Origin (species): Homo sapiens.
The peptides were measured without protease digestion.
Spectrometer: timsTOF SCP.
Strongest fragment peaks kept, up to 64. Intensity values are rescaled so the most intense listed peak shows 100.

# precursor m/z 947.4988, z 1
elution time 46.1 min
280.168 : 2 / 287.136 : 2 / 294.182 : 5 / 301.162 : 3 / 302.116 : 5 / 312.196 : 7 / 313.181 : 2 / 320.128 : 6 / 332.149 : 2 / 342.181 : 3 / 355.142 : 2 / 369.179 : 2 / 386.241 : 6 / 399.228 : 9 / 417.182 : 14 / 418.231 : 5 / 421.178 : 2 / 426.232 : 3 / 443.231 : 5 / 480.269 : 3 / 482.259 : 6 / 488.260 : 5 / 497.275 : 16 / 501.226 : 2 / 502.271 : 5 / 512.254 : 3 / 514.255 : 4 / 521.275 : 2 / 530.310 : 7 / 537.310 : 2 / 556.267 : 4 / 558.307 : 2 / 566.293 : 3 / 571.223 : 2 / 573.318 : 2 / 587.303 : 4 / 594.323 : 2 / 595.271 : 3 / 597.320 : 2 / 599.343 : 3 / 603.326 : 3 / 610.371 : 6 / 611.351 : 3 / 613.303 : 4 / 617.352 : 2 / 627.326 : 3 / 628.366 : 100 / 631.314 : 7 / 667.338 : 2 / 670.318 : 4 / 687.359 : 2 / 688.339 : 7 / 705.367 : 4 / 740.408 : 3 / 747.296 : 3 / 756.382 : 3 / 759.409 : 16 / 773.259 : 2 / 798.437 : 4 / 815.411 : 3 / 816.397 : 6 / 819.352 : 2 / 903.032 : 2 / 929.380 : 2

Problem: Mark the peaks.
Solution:
y4 418.231
y6 628.366
y7 759.409
b3 320.128
b4 417.182
b6 631.314
b7 688.339
b8 816.397
b5-H2O 512.254
b6-H2O 613.303
a6 603.326
int(TGQ) 287.136
int(PIT-H2O) 294.182
int(PIT) 312.196
int(MPI) 342.181
int(TMPI) 443.231
int(PITGQ) 497.275

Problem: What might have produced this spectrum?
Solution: STMPITGQL
ID confidence: 99%
Could also be: none